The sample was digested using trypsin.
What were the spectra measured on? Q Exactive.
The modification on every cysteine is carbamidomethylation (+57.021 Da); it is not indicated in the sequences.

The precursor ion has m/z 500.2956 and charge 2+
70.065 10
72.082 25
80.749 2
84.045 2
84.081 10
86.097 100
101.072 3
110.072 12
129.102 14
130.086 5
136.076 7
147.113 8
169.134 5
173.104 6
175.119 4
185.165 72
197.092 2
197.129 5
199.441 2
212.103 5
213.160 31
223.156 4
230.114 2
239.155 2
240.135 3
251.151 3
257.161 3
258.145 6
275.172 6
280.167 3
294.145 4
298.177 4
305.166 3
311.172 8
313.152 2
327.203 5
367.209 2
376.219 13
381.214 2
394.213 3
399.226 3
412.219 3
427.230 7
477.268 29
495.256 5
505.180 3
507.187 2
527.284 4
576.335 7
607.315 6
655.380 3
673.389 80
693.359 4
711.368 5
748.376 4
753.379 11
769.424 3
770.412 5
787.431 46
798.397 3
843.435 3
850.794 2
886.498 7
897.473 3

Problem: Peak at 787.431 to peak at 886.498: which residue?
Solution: That is a gap of 99.067, so it matches valine (V) (residue mass 99.068).

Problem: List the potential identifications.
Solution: IVNPVTTQK
Match confidence: 99%
Competing matches: none close

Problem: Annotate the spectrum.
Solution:
  70.065 imm. P
  72.082 imm. V
  84.045 imm. Q-NH3
  84.081 imm. K-NH3
  86.097 imm. L/I
  101.072 imm. Q
  129.102 y1-H2O
  130.086 y1-NH3
  147.113 y1
  169.134 int. PV-CO
  185.165 a2
  197.129 int. PV
  212.103 int. NP
  213.160 b2
  230.114 int. TQ
  257.161 y2-H2O
  258.145 y2-NH3
  275.172 y2
  280.167 int. PVT-H2O
  298.177 int. PVT
  311.172 int. VNP
  327.203 b3
  376.219 y3
  399.226 int. PVTT
  412.219 int. NPVT
  477.268 y4
  527.284 int. PVTTQ
  576.335 y5
  655.380 y6-H2O
  673.389 y6
  769.424 y7-H2O
  770.412 y7-NH3
  787.431 y7
  886.498 y8

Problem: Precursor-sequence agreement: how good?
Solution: The expected m/z is 500.2953, making the error +0.6 ppm.

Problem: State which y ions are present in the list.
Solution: y1, y2, y3, y4, y5, y6, y7 and y8.

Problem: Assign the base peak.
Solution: The ion at m/z 86.097 is imm. L/I, corresponding to the immonium ion of leucine or isoleucine.

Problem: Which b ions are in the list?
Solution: b2 and b3.